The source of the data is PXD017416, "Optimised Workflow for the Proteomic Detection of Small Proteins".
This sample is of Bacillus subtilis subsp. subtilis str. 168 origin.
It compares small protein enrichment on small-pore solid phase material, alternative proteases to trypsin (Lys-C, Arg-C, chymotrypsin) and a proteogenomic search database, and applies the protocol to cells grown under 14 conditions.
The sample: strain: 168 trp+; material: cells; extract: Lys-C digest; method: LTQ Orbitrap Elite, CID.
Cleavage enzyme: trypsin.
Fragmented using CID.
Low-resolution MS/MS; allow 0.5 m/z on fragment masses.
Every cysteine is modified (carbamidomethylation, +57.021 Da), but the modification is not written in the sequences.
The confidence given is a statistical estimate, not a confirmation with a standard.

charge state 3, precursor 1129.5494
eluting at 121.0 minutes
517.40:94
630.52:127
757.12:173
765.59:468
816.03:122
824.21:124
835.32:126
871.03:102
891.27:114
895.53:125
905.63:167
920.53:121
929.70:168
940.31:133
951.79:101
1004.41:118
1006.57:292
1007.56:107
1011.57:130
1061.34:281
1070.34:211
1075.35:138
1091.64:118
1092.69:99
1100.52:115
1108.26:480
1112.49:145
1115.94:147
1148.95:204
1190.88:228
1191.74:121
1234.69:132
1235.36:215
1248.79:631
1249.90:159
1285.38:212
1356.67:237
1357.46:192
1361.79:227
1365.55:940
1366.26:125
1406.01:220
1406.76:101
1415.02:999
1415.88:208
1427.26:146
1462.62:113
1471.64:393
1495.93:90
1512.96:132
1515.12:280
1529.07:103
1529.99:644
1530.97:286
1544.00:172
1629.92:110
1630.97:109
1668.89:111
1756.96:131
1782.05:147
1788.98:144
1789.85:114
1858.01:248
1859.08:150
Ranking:
  TSLGSIVCTGDFKFDQTPALNQTCDIGEIAK | very high, 99%
Calculated monoisotopic mass: 3385.6170 Da; Precursor mass error: +2.8 ppm; Explained intensity: 60%; Species: Bacillus subtilis; Neutral mass: 3385.626 Da; Residues whose order the peaks leave open: T1-G4, G10-D11, K13-Q16, P18-A19, N21-Q22, C24-D25, G27-E28, I29-K31
Peak labels: 517.40 [y5]; 630.52 [y6]; 765.59 [y14^2+]; 816.03 [y15^2+]; 905.63 [y8]; 920.53 [b17-H2O^2+]; 929.70 [b17^2+]; 1006.57 [y9]; 1007.56 [y9 iso1]; 1070.34 [b20^2+]; 1075.35 [y19^2+]; 1091.64 [b11]; 1092.69 [b11 iso1]; 1148.95 [y20^2+]; 1234.69 [y22^2+]; 1248.79 [y11]; 1249.90 [y11 iso1]; 1285.38 [y23^2+]; 1361.79 [y12]; 1365.55 [y24^2+]; 1415.02 [y25^2+]; 1471.64 [y26^2+]; 1495.93 [b14-H2O]; 1515.12 [y27^2+]; 1529.07 [b28^2+]; 1529.99 [y14]; 1530.97 [y14 iso1]; 1756.96 [b16]; 1858.01 [b17]; 1859.08 [b17 iso1]